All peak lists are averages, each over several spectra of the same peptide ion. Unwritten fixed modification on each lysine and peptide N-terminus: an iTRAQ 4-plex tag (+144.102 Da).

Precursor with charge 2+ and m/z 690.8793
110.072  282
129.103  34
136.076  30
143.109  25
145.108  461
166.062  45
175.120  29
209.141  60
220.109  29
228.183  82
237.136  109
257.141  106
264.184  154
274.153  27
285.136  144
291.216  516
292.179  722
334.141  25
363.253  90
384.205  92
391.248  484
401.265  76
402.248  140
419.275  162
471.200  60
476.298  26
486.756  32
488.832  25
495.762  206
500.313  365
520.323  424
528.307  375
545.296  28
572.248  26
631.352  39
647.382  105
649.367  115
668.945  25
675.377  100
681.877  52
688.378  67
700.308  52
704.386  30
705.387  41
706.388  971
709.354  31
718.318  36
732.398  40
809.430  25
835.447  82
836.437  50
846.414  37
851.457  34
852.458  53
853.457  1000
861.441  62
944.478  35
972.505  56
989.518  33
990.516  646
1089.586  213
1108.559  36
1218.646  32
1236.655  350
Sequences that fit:
* FVHFGETQK (confidence 99%)
PTMs: only the fixed ones; Molecular formula: C59[13C]6H97N15[15N]2O16; Share of listed intensity explained: 88%; Residues whose order the peaks leave open: none
Fragment assignments: immonium H (110.072), cleaved tag (145.108), internal VH-CO (209.141), internal VH (237.136), internal HF-CO (257.141), a1 (264.184), internal HF (285.136), y1 (291.216), b1 (292.179), internal FGE (334.141), a2 (363.253), internal VHF (384.205), b2 (391.248), y2-H2O (401.265), y2-NH3 (402.248), y2 (419.275), internal HFGE (471.200), y7-H2O^2+ (486.756), y7^2+ (495.762), a3 (500.313), y3 (520.323), b3 (528.307), y8^2+ (545.296), y4-H2O (631.352), a4 (647.382), y4 (649.367), b4 (675.377), precursor-H2O^2+ (681.877), y5-H2O (688.378), y5 (706.388), b5 (732.398), y6-H2O (835.447), y6-NH3 (836.437), y6 (853.457), b6 (861.441), b7-H2O (944.478), y7-H2O (972.505), y7 (990.516), y8 (1089.586)

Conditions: The sample comes from Plasmodium falciparum. The data were collected using HCD fragmentation.